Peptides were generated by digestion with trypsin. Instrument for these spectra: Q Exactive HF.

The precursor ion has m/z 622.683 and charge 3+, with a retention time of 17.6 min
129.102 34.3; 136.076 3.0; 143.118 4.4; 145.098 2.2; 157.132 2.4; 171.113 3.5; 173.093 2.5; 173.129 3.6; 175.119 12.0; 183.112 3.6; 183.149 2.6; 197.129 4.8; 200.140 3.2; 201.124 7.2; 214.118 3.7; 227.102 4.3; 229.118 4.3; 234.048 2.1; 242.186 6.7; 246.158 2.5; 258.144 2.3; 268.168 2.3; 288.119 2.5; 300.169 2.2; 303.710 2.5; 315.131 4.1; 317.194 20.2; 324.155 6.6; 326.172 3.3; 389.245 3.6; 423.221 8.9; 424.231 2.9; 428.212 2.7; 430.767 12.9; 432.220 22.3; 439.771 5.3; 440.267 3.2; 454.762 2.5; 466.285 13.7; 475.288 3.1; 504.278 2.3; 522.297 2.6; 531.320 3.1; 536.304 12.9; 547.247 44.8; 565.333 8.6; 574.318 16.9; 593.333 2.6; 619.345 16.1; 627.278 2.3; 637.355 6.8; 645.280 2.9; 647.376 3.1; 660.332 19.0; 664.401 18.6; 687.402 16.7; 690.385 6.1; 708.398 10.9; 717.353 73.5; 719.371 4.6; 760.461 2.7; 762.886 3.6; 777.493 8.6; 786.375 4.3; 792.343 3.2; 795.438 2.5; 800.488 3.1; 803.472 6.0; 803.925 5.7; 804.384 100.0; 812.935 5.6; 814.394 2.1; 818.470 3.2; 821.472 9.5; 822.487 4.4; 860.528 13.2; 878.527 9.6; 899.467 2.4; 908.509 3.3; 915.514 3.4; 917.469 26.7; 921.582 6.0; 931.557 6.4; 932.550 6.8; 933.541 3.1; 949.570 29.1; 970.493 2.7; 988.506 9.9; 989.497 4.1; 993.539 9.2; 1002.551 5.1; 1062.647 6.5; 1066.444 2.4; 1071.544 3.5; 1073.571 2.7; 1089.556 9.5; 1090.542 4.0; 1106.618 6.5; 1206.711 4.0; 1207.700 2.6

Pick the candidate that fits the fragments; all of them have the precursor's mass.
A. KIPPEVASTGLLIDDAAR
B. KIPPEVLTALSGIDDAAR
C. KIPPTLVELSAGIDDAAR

B
Count of matched b and y ions: 12 for A, 23 for B and 13 for C.

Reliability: firm, 99%
Marked peaks:
m/z 143.118: internal GI-CO
m/z 145.098: internal TA-CO
m/z 171.113: internal GI
m/z 173.093: internal TA
m/z 173.129: internal LS-CO
m/z 175.119: y1
m/z 183.112: internal LS-H2O
m/z 201.124: internal LS
m/z 227.102: internal PE
m/z 229.118: internal EV
m/z 242.186: b2
m/z 246.158: y2
m/z 258.144: internal LSG
m/z 300.169: y3-NH3
m/z 317.194: y3
m/z 324.155: internal PPE
m/z 326.172: internal PEV
m/z 389.245: b7++
m/z 423.221: internal PPEV
m/z 430.767: b8-H2O++
m/z 432.220: y4
m/z 439.771: b8++
m/z 466.285: b9-H2O++
m/z 475.288: b9++
m/z 536.304: internal PPEVL
m/z 547.247: y5
m/z 565.333: b5
m/z 637.355: internal PPEVLT
m/z 647.376: b6-NH3
m/z 660.332: y6
m/z 664.401: b6
m/z 717.353: y7
m/z 760.461: b7-NH3
m/z 777.493: b7
m/z 786.375: y8-H2O
m/z 803.925: y16-H2O++
m/z 804.384: y8
m/z 812.935: y16++
m/z 860.528: b8-H2O
m/z 878.527: b8
m/z 899.467: y9-H2O
m/z 917.469: y9
m/z 921.582: a9
m/z 931.557: b9-H2O
m/z 932.550: b9-NH3
m/z 949.570: b9
m/z 970.493: y10-H2O
m/z 988.506: y10
m/z 1062.647: b10
m/z 1071.544: y11-H2O
m/z 1089.556: y11
m/z 1206.711: b12